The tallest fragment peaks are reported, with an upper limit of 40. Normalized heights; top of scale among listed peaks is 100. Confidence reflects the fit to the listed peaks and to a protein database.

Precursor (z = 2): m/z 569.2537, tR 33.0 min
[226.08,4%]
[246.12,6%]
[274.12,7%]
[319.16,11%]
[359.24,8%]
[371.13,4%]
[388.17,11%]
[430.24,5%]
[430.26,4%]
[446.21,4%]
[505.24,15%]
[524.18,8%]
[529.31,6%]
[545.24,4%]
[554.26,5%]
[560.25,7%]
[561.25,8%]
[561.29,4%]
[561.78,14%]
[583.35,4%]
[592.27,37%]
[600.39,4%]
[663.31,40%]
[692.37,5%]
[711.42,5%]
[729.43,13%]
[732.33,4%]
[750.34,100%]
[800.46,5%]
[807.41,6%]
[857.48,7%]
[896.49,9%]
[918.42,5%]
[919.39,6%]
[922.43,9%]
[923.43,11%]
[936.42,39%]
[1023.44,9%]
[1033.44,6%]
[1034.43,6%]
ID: NSWSASWGDK
Posterior probability: 99%
Theoretical neutral mass: 1136.4887 Da
Precursor error: +3.7 ppm
Cleavages seen: 6 of 9
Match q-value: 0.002
Observed mass: 1136.493 Da
Stretches of unproven order: N1-S2, G8-K10
Fragment annotation:
ion	m/z
int SW-28	246.12
int SW	274.12
y3	319.16
b3-17	371.13
b3	388.17
y4	505.24
precursor-18^2	560.25
y5	592.27
y6	663.31
y7-18	732.33
y7	750.34
y8-18	918.42
y8-17	919.39
y8	936.42

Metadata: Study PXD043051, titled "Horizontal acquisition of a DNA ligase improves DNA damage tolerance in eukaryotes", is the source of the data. The specimen is from Adineta vaga. Sample conditions: material: whole animal soluble protein extract. The digestion used trypsin. Instrument used: timsTOF Pro.